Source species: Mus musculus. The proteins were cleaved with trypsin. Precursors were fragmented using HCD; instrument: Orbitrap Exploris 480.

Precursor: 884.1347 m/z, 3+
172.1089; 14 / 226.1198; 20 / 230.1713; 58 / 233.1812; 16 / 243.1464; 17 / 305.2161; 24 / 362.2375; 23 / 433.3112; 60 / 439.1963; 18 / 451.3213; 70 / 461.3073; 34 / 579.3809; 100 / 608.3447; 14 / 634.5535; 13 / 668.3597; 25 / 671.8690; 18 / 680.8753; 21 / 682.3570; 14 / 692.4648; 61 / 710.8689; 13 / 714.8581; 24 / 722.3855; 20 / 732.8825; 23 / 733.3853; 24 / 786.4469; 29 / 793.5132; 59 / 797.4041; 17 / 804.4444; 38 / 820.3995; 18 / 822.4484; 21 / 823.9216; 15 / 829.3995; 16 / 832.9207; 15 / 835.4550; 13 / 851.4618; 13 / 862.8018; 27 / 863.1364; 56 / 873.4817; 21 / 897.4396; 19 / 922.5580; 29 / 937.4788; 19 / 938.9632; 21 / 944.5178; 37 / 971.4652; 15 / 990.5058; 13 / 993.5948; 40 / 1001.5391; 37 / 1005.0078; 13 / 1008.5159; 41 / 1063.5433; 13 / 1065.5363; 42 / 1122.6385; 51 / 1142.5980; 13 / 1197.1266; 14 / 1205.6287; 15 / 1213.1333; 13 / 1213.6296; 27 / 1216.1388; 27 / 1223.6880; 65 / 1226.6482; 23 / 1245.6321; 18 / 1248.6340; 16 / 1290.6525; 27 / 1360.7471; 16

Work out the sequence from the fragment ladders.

The precursor at m/z 884.1347, charge 3+, has a neutral mass of 2649.382 Da.

From the C-terminus, the y series, with water plus one proton (19.018) as its origin:
y1 451.3213: +432.3035 = K(+304.21)
y2 579.3809: +128.0596 = Q
y3 692.4648: +113.0839 = L/I
y4 793.5132: +101.0484 = T
y5 922.5580: +129.0448 = E
y6 993.5948: +71.0368 = A
y7 1122.6385: +129.0437 = E
y8 1223.6880: +101.0495 = T
y9 1360.7471: +137.0591 = H
From the final y ion to the whole peptide (MH+): 1289.64 = residues left unassigned

With a proton (1.007) as the starting point, the b ladder from the N-terminus reads:
b1 362.2375: +361.2302 = G with the terminal +304.21
b2 461.3073: +99.0698 = V
b3 608.3447: +147.0374 = M(+15.99)
b ion 722.3855: +114.0408 = tentatively N, or G + G
b ion 937.4788: +215.0933 = tentatively N + T, or Q + S, order unknown
b ion 1008.5159: +71.0371 = A
b ion 1065.5363: +57.0204 = G
b ion 1290.6525: +225.1162 = tentatively P + Q, order unknown

So far the sequence reads (+304.21)-GVM(+15.99){114.0408}{215.0933}AG{225.1162}HTEAETLQK(+304.21), with masses in place of the unread parts. I and L are not distinguished.

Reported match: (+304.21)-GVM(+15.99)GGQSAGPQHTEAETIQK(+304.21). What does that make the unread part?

114.0408 = GG (calculated 114.043)
215.0933 = QS (calculated 215.091)
225.1162 = PQ (calculated 225.111)
Peptide mass: 2649.368 Da (calculated).

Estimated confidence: 99%
Annotated peaks:
- y1+ +K(+304.21), 451.3213
- y2+ +Q, 579.3809
- y3+ +I, 692.4648
- y4+ +T, 793.5132
- y5+ +E, 922.5580
- y6+ +A, 993.5948
- y7+ +E, 1122.6385
- y8+ +T, 1223.6880
- y9+ +H, 1360.7471
- y9++, 680.8753
- b1+ +(+304.21)-G, 362.2375
- b2+ +V, 461.3073
- b3+ +M(+15.99), 608.3447
- b5+ +GG, 722.3855
- b7+ +QS, 937.4788
- b8+ +A, 1008.5159
- b9+ +G, 1065.5363
- b11+ +PQ, 1290.6525
- b14++ +HTE, 829.3995
- y9-H2O++, 671.8690
- b6-CH4SO+, 786.4469
- b7-CH4SO+, 873.4817
- b8-CH4SO+, 944.5178
- b8-H2O+, 990.5058
- b9-CH4SO+, 1001.5391
- b11-CH4SO+, 1226.6482
- b14-H2O++, 820.3995
- a2+, 433.3112
- precursor-CH4SO+++, 862.8018
- int(PQ), 226.1198
- int(HTEA), 439.1963
- tag ion, 305.2161
- precursor-CH4SO+++ M+1, 863.1364